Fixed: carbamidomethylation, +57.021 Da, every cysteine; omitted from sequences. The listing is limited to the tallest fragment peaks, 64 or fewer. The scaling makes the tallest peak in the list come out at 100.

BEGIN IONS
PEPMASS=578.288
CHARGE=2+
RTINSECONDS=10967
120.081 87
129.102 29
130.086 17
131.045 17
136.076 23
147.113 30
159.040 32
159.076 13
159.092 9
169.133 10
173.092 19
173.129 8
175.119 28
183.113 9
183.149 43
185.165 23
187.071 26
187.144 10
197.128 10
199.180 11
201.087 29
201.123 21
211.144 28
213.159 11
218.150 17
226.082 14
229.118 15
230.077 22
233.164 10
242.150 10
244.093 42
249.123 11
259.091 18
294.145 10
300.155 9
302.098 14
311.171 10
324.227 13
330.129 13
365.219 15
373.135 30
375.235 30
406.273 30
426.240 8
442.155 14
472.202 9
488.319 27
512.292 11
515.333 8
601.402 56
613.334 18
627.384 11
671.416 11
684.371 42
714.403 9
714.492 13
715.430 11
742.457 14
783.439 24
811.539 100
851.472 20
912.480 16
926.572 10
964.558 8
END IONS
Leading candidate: [+43.0058]-AEEVATFFAK (0.80)
Matched peaks: [(147.113, "y1"), (218.150, "y2"), (365.219, "y3"), (512.292, "y4"), (613.334, "y5"), (684.371, "y6"), (783.439, "y7"), (912.480, "y8"), (244.093, "b2"), (373.135, "b3"), (472.202, "b4"), (129.102, "y1-H2O"), (130.086, "y1-NH3"), (201.123, "y2-NH3"), (226.082, "b2-H2O"), (300.155, "internal-EVA"), (120.081, "imm. F")]

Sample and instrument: The sample comes from Homo sapiens. Conditions of this sample: strain: SUM159; material: cancer cells; resistance: MZ1-resistant; extract: total proteome. The protease used was trypsin. Fragmentation technique: HCD.